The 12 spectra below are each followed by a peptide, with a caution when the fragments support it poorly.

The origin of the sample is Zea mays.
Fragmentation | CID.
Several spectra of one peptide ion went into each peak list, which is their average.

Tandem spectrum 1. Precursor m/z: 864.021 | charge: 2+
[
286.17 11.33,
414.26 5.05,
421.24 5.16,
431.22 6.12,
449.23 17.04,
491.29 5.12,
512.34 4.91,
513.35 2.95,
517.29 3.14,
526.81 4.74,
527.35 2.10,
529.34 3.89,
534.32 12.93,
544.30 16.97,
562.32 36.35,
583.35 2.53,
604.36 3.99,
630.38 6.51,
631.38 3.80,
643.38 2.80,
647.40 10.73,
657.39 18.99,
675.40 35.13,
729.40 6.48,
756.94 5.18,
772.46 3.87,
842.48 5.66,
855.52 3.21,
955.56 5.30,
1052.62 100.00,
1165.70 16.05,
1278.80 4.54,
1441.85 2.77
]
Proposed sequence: TLAYLLPILSDIGPLK, 99%
Assignments: b_3 (286.17); y_4 (414.26); a_4 (421.24); b_4-H2O (431.22); b_4 (449.23); y_10 2+ (526.81); y_5 (527.35); a_5 (534.32); b_5-H2O (544.30); b_5 (562.32); y_11 2+ (583.35); y_12-NH3 2+ (631.38); a_6 (647.40); b_6-H2O (657.39); b_6 (675.40); y_7 (729.40); y_14 2+ (756.94); b_7 (772.46); y_8 (842.48); y_9 (955.56); y_10 (1052.62); y_11 (1165.70); y_12 (1278.80); y_13 (1441.85)

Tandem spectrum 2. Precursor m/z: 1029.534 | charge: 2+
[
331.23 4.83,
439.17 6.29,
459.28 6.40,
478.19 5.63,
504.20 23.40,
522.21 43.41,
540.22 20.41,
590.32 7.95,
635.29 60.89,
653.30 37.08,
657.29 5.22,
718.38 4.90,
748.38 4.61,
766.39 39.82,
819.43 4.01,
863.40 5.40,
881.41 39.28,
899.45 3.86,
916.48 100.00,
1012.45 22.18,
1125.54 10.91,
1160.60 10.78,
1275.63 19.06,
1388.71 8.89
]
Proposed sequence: QPETTLLDMLPTQMQAIK, 99%
Assignments: y_3 (331.23); b_4-NH3 (439.17); y_4 (459.28); b_5-NH3 (540.22); y_5 (590.32); b_6-NH3 (653.30); internal-PTQMQA (657.29); y_6 (718.38); b_7-NH3 (766.39); y_7 (819.43); b_8-NH3 (881.41); y_8-NH3 (899.45); y_8 (916.48); b_9-NH3 (1012.45); b_10-NH3 (1125.54); y_10 (1160.60); y_11 (1275.63); y_12 (1388.71)

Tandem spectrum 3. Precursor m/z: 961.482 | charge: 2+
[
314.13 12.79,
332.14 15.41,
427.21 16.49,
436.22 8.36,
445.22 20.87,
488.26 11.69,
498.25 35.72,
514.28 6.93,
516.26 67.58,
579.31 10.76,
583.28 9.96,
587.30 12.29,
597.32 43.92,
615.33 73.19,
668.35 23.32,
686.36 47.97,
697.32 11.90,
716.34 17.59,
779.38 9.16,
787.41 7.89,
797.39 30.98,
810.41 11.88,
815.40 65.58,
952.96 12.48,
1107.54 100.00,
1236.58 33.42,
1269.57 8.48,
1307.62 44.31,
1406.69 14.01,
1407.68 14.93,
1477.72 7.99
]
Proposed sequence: TETLAVAEPAELNFTGMK, 99%
Assignments: b_3-H2O (314.13); b_3 (332.14); b_4-H2O (427.21); y_4 (436.22); b_4 (445.22); a_5 (488.26); b_5-H2O (498.25); b_5 (516.26); y_5 (583.28); b_6-H2O (597.32); b_6 (615.33); b_7-H2O (668.35); b_7 (686.36); y_6 (697.32); a_8 (787.41); b_8-H2O (797.39); y_7 (810.41); b_8 (815.40); precursor-NH3 2+ (952.96); y_10 (1107.54); y_11 (1236.58); y_12 (1307.62); y_13 (1406.69); y_13 M+1 (1407.68); y_14 (1477.72)

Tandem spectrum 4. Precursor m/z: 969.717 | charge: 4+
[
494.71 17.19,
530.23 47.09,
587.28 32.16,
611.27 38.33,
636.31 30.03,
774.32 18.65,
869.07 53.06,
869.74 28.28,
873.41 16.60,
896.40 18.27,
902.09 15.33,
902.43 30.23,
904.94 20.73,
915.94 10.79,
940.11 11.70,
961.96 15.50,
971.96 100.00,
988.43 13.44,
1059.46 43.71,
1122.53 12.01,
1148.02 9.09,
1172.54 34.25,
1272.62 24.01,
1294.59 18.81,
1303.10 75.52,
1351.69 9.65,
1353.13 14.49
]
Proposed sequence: SEHSAVYVDALVPDVGGNSHPELDKFQELEAHTER, 60%; alternatively none of these, 40%
Assignments: b_9 2+ (494.71); b_10 2+ (530.23); b_6 (611.27); b_12 2+ (636.31); b_7 (774.32); y_23 3+ (869.07); b_8 (873.41); y_24 3+ (902.09); y_24 3+ M+1 (902.43); b_9 (988.43); b_10 (1059.46); b_11 (1172.54); y_23-NH3 2+ (1294.59); y_23 2+ (1303.10)

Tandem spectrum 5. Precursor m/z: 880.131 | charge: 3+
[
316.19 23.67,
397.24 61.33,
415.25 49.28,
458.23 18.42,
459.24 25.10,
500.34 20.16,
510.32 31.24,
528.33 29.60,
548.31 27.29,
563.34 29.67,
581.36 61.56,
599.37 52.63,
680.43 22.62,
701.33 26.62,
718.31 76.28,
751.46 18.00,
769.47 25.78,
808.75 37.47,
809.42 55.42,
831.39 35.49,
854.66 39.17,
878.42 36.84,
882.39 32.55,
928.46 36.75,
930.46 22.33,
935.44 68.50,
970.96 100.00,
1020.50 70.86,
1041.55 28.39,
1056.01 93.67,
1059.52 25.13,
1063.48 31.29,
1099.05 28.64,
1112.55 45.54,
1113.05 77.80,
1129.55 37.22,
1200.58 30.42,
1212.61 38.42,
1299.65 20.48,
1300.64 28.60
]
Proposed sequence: TITVLAVANGDMGHLAAGHYSLGTIR, 90%
Assignments: b_3 (316.19); b_4-H2O (397.24); b_4 (415.25); a_5 (500.34); b_5-H2O (510.32); b_5 (528.33); b_6-H2O (581.36); b_6 (599.37); b_7-H2O (680.43); b_8-H2O (751.46); b_8 (769.47); y_24 3+ (808.75); b_17-H2O 2+ (809.42); y_17 2+ (878.42); y_18 2+ (935.44); y_19 2+ (970.96); y_20 2+ (1020.50); y_21 2+ (1056.01); y_22 2+ (1112.55); y_22 2+ M+1 (1113.05); y_24 2+ (1212.61)

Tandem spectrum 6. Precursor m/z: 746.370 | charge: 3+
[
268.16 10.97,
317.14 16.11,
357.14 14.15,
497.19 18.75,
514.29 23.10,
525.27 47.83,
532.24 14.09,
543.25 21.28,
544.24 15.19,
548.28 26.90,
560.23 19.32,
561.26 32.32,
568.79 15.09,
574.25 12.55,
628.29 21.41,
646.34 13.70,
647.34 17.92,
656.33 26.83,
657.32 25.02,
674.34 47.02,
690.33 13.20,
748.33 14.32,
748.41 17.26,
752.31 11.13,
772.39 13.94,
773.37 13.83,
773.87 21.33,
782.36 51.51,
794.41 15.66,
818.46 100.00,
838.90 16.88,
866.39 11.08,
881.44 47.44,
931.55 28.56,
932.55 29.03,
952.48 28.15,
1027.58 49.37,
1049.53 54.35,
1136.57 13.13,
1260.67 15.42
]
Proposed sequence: TNTMLLPGDSASPASFVAQAMK, 90%
Assignments: internal-LPG (268.16); b_3 (317.14); internal-PGDS (357.14); y_10 2+ (525.27); b_5-H2O (543.25); b_5-NH3 (544.24); y_5 (548.28); b_5 (561.26); y_11 2+ (568.79); a_6 (646.34); y_6 (647.34); b_6-H2O (656.33); b_6-NH3 (657.32); b_6 (674.34); y_16-H2O 2+ (773.37); y_16-NH3 2+ (773.87); y_16 2+ (782.36); y_7 (794.41); y_17 2+ (838.90); y_8 (881.44); y_9 (952.48); y_10 (1049.53); y_11 (1136.57)

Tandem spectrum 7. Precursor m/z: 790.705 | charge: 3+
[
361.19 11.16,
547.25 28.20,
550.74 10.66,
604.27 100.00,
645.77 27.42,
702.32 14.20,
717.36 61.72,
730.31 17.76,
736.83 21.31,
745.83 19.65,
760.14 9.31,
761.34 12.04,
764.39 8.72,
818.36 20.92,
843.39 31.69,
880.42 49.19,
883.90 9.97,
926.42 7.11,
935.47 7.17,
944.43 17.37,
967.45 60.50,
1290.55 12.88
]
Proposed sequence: SAFHDTALTSSGDLSYLGGEWR, 90%
Assignments: y_2 (361.19); y_4 (547.25); b_11-H2O 2+ (550.74); y_5 (604.27); b_13 2+ (645.77); b_14 2+ (702.32); y_6 (717.36); b_7 (730.31); b_15-H2O 2+ (736.83); b_15 2+ (745.83); b_16-H2O 2+ (818.36); b_8 (843.39); y_7 (880.42); b_17 2+ (883.90); b_9-H2O (926.42); b_9 (944.43); y_8 (967.45); b_13 (1290.55)

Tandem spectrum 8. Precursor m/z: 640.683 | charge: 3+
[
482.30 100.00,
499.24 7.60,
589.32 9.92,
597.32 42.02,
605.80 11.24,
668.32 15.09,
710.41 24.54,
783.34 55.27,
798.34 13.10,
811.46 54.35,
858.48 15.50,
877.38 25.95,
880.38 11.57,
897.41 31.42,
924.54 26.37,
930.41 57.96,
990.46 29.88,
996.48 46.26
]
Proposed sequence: SNNPHTFVVITLDPPIR, 90%
Assignments: y_4 (482.30); y_5 (597.32); b_11 2+ (605.80); y_6 (710.41); b_7 (798.34); y_7 (811.46); b_8-NH3 (880.38); b_8 (897.41); y_8 (924.54); b_9 (996.48)

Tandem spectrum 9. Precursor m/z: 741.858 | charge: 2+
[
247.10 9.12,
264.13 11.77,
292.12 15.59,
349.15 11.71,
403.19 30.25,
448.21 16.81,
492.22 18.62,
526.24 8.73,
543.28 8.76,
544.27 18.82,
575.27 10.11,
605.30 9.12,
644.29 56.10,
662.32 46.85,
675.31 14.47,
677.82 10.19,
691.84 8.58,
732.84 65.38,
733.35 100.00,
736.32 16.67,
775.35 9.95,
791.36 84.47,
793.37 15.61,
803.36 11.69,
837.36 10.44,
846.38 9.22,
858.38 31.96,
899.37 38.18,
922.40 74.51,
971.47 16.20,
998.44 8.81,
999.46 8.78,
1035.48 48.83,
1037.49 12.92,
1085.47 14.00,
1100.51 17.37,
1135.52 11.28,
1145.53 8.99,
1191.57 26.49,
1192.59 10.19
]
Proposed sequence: QYGVLMEGLC(cam)AGGK, 99%
Assignments: a_2 (264.13); b_2 (292.12); b_3 (349.15); b_4 (448.21); y_5 (492.22); b_5-H2O (543.28); b_5-NH3 (544.27); y_6 (605.30); y_7 (662.32); b_6-NH3 (675.31); y_13 2+ (677.82); precursor-H2O 2+ (732.84); precursor-H2O 2+ M+1 (733.35); y_8 (791.36); b_7-H2O (803.36); y_9 (922.40); y_10 (1035.48); y_12 (1191.57); y_12 M+1 (1192.59)

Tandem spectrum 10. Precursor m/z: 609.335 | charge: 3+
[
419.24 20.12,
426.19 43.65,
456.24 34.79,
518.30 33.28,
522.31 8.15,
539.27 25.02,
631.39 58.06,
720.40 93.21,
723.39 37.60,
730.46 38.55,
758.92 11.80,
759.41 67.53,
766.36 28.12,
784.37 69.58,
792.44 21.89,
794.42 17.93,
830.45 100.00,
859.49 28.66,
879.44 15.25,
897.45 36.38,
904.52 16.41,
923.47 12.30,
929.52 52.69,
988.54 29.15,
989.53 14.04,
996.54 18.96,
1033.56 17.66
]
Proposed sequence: SPLSAPSSGIVAEQLIEK, 90%
Assignments: b_5 (456.24); y_6 (759.41); b_9-H2O (766.36); b_9 (784.37); y_7 (830.45); b_10-H2O (879.44); b_10 (897.45); y_8 (929.52)

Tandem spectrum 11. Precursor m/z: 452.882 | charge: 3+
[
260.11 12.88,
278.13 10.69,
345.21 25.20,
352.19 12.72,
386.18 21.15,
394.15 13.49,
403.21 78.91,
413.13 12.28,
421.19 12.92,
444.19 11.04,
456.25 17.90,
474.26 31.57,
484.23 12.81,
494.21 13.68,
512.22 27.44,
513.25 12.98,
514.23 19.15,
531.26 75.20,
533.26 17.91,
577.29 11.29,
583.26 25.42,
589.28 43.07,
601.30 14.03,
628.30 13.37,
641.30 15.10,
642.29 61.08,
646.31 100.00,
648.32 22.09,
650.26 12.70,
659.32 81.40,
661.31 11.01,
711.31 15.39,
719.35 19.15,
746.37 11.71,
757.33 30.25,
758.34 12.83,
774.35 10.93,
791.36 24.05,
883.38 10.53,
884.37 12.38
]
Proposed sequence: TLHC(cam)AQGDEIGR, 99%
Assignments: y_3 (345.21); b_3 (352.19); y_4-H2O (456.25); y_4 (474.26); a_4 (484.23); b_4-H2O (494.21); b_4 (512.22); b_5 (583.26); y_5 (589.28); y_11 2+ (628.30); y_6 (646.31); b_6 (711.31); y_7-NH3 (757.33); y_7-NH3 M+1 (758.34); y_7 (774.35); b_8 (883.38)

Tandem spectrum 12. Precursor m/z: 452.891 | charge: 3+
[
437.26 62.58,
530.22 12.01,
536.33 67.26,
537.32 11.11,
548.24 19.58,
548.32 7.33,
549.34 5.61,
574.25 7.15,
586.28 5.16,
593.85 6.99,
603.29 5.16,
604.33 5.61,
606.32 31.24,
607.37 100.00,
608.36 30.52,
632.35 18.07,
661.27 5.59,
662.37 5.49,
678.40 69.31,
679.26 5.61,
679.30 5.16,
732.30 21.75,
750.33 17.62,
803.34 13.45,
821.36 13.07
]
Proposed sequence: TGASSGSMAAVVYR, 90%
Assignments: y_3 (437.26); b_7-H2O (530.22); y_4 (536.33); b_7 (548.24); y_5 (607.37); y_5 M+1 (608.36); b_8-H2O (661.27); y_6 (678.40); b_9-H2O (732.30); b_9 (750.33); b_10-H2O (803.34); b_10 (821.36)